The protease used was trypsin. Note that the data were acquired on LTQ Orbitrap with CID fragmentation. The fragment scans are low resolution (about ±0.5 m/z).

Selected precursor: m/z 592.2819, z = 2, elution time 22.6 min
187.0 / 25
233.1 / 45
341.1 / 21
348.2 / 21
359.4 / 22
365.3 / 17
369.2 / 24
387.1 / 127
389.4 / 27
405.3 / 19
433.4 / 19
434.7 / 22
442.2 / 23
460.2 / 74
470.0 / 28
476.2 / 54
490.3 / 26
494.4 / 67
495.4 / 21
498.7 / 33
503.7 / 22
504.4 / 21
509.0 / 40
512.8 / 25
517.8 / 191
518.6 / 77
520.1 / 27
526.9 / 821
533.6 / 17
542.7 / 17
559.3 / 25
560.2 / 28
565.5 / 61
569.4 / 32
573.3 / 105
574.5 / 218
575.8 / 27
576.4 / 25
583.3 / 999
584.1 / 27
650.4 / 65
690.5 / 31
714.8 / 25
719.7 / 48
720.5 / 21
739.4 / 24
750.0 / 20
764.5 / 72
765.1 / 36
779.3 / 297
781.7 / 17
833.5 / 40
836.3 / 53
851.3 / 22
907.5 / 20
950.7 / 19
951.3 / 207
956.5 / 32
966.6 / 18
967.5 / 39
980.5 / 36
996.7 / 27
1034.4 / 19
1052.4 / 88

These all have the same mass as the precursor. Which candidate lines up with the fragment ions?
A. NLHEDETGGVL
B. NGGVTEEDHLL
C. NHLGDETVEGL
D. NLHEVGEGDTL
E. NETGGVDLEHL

D, that is, NLHEVGEGDTL. Matches among the b and y ions: 8 for A, 3 for B, 6 for C, 14 for D and 2 for E.

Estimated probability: 0.99
What each peak is: 233.1 [y2], 387.1 [y4-H2O], 476.2 [b4-H2O], 517.8 [b10-H2O++], 526.9 [b10++], 573.3 [y6-H2O], 583.3 [parent-H2O++], 650.4 [b6], 779.3 [b7], 836.3 [b8], 951.3 [b9], 956.5 [y9], 1034.4 [b10-H2O], 1052.4 [b10]